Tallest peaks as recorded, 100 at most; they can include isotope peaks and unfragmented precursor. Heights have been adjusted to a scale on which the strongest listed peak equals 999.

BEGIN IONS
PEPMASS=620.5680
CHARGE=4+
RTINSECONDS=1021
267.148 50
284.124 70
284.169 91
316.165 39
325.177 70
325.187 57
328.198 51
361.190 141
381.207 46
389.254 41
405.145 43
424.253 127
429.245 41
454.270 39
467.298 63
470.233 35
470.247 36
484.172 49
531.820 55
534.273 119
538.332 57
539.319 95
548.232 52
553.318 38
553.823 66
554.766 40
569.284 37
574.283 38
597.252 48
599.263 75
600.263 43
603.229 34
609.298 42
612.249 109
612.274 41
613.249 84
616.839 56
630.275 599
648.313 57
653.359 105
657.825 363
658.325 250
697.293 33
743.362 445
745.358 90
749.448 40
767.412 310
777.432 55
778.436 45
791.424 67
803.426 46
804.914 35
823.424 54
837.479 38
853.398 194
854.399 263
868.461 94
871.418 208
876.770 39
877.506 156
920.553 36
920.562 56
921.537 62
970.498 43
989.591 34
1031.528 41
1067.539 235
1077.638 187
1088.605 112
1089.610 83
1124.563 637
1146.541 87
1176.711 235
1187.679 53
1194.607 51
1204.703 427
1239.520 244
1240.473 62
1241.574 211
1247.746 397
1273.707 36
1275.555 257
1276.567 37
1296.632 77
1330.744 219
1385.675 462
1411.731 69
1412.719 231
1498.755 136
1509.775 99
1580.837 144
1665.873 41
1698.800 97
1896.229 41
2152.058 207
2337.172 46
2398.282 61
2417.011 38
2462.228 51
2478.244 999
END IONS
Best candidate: AAGKPIDKPNLVC[+47.9847]GPVQIC[+57.0215]WHK [0.90]
Mods: trioxidation on C13 and carbamidomethylation on C19
Chemical formula: C109H175N31O31S2
Theoretical neutral mass: 2478.2512 Da
Precursor error: -3.3 ppm
Explained intensity: 42%
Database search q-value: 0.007
Taxon: Akkermansia muciniphila
Order not fixed by the main ion series: G3-K4, P5-I6, P9-L11, H21-K22
Ions assigned: 1124.563 y9, 630.275 y4, 743.362 y5, 1204.703 b12, 854.399 y6-17, 1275.555 y10, 1067.539 y8, 1176.711 a12, 1412.719 b14, 871.418 y6, 2152.058 y18, 424.253 internal PNLV, 534.273 y8(2+), 1088.605 b11-17, 653.359 b7, 1509.775 b15, 1698.800 y14, 284.169 y2, 1089.610 b11-17 iso1, 325.187 internal PNL, 538.332 b6, 1187.679 b12-17, 328.198 b4, 267.148 y2-17, 484.172 internal C[+57.0215]WH, 2337.172 y20, 970.498 y7, 405.145 internal VC[+47.9847]GP, 553.318 b11(2+), 1276.567 y10 iso1, 470.247 y3, 804.914 b16(2+)

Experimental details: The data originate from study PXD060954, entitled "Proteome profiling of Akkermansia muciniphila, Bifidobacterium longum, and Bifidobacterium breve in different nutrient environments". Sample from Akkermansia muciniphila ATCC BAA-835. Recorded for this sample: strain: ATCC BAA-835; treatment: monoculture; medium: BHI base medium; material: cell pellet; time: 24 h. The proteins had been digested by trypsin. The data come from timsTOF Pro.